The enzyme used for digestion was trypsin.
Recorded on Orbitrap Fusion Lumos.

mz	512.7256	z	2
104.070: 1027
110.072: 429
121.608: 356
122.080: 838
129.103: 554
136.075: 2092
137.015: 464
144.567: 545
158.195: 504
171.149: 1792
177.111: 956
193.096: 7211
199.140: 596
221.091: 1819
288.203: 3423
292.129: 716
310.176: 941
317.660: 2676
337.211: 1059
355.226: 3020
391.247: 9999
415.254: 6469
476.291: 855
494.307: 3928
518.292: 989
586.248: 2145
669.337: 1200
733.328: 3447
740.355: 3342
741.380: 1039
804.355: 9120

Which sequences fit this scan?
GYAFM[Oxidation]EYK
Confidence: almost certain, 99%
Other candidates: none

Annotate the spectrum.
129.103 y1-H2O, 136.075 immonium Y, 193.096 a2, 221.091 b2, 292.129 b3, 310.176 y2, 586.248 y4, 733.328 y5, 740.355 y6-CH4SO, 804.355 y6

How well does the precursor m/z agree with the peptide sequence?
Computed m/z 512.7259, giving -0.5 ppm error.

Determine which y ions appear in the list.
y2, y4, y5 and y6.